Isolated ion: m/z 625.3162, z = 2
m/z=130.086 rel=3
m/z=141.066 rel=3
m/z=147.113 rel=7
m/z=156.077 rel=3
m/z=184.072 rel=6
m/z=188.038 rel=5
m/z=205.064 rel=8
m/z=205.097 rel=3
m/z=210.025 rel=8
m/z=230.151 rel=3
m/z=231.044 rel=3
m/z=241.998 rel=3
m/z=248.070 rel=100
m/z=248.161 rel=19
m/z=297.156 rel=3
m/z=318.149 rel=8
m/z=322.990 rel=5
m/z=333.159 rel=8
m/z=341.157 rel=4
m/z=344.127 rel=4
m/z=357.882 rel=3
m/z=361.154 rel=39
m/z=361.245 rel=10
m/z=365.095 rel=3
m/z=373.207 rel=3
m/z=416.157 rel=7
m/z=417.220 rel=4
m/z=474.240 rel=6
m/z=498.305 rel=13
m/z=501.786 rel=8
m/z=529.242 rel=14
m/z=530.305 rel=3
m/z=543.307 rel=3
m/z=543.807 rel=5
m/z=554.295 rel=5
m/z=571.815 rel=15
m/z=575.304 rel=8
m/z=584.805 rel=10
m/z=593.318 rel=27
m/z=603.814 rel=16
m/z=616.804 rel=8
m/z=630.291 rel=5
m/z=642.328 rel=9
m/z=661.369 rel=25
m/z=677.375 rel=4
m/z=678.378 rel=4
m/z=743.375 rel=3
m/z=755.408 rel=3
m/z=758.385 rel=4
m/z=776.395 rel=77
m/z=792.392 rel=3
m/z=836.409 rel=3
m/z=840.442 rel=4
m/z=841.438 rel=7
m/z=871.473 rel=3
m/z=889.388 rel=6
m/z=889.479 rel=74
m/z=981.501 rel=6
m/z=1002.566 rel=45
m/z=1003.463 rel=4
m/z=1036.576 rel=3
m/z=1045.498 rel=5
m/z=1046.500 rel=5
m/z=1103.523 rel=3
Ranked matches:
1. [Carbamyl]-GM[Oxidation]LIDYHITK	fairly high, 85%
2. something else	very low, 15%
Molecular formula: C55H88N14O17S
Mass error: +0.5 ppm
Matched intensity: 74%
Protein match: Fructose-1,6-bisphosphate aldolase/phosphatase (fbp, A0A916NZ79)
Precursor neutral mass: 1248.618 Da
Residues whose order the peaks leave open: none
Matched peaks:
  248.070 b(2)
  776.395 y(6)
  889.479 y(7)
  1002.566 y(8)
  361.154 b(3)
  593.318 precursor-CH4SO 2+
  661.369 y(5)
  248.161 y(2)
  529.242 int IDYH
  498.305 y(4)
  361.245 y(3)
  501.786 y(8) 2+
  616.804 precursor-NH3 2+
  333.159 a(3)
  575.304 y(9) 2+
  147.113 y(1)
  416.157 int DYH
  889.388 b(7)
  474.240 b(4)
  184.072 b(2)-CH4SO
  758.385 y(6)-H2O
  871.473 y(7)-H2O
  297.156 b(3)-CH4SO
  230.151 y(2)-H2O
  130.086 y(1)-NH3
  1103.523 b(9)
  543.307 y(9)-CH4SO 2+

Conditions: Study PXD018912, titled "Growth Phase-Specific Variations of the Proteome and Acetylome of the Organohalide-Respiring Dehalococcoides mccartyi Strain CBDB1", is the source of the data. Organism(s): Dehalococcoides mccartyi CBDB1. Urea lysis with freeze/thaw and sonication, DTT/IAA, trypsin digestion, C18 desalting; acetyl-lysine peptides enriched with PTMScan antibody beads; nanoLC C18 100 min gradient, Orbitrap Fusion or Q Exactive HF, HCD data-dependent acquisition. Recorded for this sample: strain: CBDB1; material: cells; medium: carbonate-buffered synthetic medium with acetate, hydrogen and 1,2,3-trichlorobenzene. The protease here was trypsin.